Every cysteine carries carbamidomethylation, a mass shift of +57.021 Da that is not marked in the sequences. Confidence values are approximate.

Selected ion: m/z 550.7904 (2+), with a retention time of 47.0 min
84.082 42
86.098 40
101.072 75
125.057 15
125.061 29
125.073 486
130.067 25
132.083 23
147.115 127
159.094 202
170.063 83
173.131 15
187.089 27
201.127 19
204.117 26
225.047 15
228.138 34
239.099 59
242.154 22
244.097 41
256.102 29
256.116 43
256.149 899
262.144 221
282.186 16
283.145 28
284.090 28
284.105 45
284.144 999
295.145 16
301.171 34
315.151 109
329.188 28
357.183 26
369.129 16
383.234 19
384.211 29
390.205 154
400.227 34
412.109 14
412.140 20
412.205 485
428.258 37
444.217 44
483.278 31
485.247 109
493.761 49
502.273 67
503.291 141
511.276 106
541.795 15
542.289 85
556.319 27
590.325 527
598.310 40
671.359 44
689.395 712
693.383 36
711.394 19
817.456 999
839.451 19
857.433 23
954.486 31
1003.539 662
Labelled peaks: 84.082 is immonium K-NH3 | 86.098 is immonium L/I | 101.072 is immonium Q | 147.115 is y1 | 159.094 is immonium W | 173.131 is internal SL-CO | 201.127 is internal SL | 228.138 is internal QV | 242.154 is internal LQ | 244.097 is internal QD | 256.149 is a2 | 262.144 is y2 | 284.144 is b2 | 315.151 is internal WQ | 329.188 is internal SLQ | 357.183 is internal LQD | 384.211 is a3 | 390.205 is y3 | 400.227 is y7-H2O^2 | 412.205 is b3 | 428.258 is internal QVSL | 444.217 is internal SLQD | 483.278 is a4 | 493.761 is y8-NH3^2 | 502.273 is y8^2 | 503.291 is y4 | 511.276 is b4 | 541.795 is precursor-H2O^2 | 542.289 is precursor-NH3^2 | 590.325 is y5 | 598.310 is b5 | 689.395 is y6 | 693.383 is b6-H2O | 711.394 is b6 | 817.456 is y7 | 839.451 is b7 | 954.486 is b8 | 1003.539 is y8
Rank 1: PWQVSLQDK (confidence 99%)
Modified residues: none
Molecular formula: C50H77N13O15
Monoisotopic mass: 1099.5662 Da
Error: +0.0 ppm
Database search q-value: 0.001
Precursor neutral mass: 1099.566 Da
Cleavage: one end was not made by the enzyme
Residues whose order the peaks leave open: none

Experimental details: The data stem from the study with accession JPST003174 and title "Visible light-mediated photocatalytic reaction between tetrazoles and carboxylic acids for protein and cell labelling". The proteins had been digested by trypsin. MS2 fragmentation method: HCD.